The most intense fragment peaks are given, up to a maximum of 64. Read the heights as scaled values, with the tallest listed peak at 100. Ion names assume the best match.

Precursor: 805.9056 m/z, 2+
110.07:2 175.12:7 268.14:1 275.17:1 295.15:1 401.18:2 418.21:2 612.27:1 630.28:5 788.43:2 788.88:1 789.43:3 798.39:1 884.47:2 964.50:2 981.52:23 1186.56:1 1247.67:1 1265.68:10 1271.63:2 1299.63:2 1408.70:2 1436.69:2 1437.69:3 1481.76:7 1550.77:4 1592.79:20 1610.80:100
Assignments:
ion	m/z
imm(H)	110.07
y1	175.12
y2-NH3	295.15
b5-H2O	612.27
b5	630.28
y7	884.47
y8-NH3	964.50
y8	981.52
b10	1186.56
y10-H2O	1247.67
y10	1265.68
a11	1271.63
b11	1299.63
a12	1408.70
b12	1436.69
b12+i	1437.69
y12	1481.76
precursor	1610.80
Peptide: ESEQRPPFSQLHR [almost certain, 99%]
Modifications: none; Formula: C69H107N23O22; Theoretical neutral mass: 1609.7961 Da; Cleavages seen: 7 of 12; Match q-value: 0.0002; Observed mass: 1609.797 Da

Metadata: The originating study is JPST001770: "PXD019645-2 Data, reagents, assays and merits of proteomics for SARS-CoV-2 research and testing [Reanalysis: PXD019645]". The digesting enzyme was trypsin. Mass spectrometer used: Orbitrap Fusion Lumos.